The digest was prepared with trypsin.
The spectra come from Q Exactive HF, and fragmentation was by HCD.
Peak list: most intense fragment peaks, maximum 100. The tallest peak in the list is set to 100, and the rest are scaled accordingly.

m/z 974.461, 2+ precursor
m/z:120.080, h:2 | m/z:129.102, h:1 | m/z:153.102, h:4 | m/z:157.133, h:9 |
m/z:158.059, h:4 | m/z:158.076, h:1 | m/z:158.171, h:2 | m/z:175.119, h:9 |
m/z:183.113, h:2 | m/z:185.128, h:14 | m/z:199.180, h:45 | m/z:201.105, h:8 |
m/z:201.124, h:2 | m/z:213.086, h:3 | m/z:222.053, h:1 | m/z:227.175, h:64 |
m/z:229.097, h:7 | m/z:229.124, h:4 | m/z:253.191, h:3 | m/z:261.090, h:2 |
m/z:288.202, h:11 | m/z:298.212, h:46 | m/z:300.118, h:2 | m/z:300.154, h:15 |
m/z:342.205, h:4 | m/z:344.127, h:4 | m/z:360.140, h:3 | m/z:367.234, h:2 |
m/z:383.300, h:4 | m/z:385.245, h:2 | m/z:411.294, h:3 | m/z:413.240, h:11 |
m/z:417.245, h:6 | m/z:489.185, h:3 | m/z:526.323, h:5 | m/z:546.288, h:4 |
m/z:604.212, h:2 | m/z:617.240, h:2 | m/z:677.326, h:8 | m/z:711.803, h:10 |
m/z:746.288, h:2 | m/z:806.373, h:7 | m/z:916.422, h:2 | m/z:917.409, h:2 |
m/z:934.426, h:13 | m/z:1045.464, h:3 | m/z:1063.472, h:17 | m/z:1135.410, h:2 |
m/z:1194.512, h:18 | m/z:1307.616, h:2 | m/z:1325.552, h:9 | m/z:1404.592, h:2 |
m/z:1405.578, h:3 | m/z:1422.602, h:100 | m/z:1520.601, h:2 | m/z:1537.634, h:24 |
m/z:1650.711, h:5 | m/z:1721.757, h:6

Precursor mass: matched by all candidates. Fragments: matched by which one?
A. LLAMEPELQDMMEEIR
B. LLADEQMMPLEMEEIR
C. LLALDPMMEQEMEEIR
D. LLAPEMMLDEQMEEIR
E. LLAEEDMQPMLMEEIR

Selected: C, LLALDPMMEQEMEEIR.

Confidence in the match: very high, 99%
Matched peaks: 157.133 is int(LA-CO) | 175.119 is y1 | 185.128 is int(LA) | 199.180 is a2 | 213.086 is int(DP) | 227.175 is b2 | 261.090 is int(ME) | 288.202 is y2 | 298.212 is b3 | 300.154 is int(ALD) | 344.127 is int(DPM) | 360.140 is int(PMM) | 383.300 is a4 | 411.294 is b4 | 413.240 is int(LALD) | 417.245 is y3 | 489.185 is int(PMME) | 526.323 is b5 | 546.288 is y4 | 617.240 is int(PMMEQ) | 677.326 is y5 | 711.803 is y11++ | 746.288 is int(PMMEQE) | 806.373 is y6 | 916.422 is y7-H2O | 917.409 is y7-NH3 | 934.426 is y7 | 1045.464 is y8-H2O | 1063.472 is y8 | 1194.512 is y9 | 1325.552 is y10 | 1404.592 is y11-H2O | 1405.578 is y11-NH3 | 1422.602 is y11 | 1520.601 is y12-NH3 | 1537.634 is y12 | 1650.711 is y13 | 1721.757 is y14